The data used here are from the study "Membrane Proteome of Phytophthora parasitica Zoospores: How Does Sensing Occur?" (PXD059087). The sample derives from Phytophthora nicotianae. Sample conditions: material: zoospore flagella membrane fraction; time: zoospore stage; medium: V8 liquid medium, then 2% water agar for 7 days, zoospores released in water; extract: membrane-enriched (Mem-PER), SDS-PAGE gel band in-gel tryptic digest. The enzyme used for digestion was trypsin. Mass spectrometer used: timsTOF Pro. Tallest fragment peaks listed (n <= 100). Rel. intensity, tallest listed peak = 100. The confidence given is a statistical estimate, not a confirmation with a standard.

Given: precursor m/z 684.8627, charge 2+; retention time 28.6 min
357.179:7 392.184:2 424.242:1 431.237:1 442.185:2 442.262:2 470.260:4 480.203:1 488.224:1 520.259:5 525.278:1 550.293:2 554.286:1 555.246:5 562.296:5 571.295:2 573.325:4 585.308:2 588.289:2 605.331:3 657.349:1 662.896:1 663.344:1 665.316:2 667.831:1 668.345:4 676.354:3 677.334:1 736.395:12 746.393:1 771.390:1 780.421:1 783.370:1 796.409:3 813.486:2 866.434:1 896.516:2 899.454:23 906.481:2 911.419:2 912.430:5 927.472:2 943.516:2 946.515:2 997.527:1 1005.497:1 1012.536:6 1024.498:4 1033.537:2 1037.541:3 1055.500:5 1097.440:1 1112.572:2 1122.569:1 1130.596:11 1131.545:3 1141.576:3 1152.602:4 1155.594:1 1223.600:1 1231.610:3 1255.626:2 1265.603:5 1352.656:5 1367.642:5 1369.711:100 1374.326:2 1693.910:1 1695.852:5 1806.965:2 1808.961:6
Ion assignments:
357.179,b(3)
392.184,int YDL
470.260,b(4)
555.246,int IYYD
562.296,y(9)-NH3(2+)
573.325,y(5)
676.354,precursor-NH3(2+)
736.395,y(6)
899.454,y(7)
911.419,b(7)
1012.536,y(8)
1024.498,b(8)
1122.569,y(9)-H2O
1152.602,b(9)
1255.626,y(10)
Leading candidate: LDQIYYDLKPT
Conf.: 0.99
Other candidates: none found
Modifications: none; Chemical formula: C64H97N13O20; Calculated mass: 1367.6973 Da; Mass error: +9.9 ppm; Matched intensity: 27%; Bond coverage: 8 of 10; Cleavage: one end was not made by the enzyme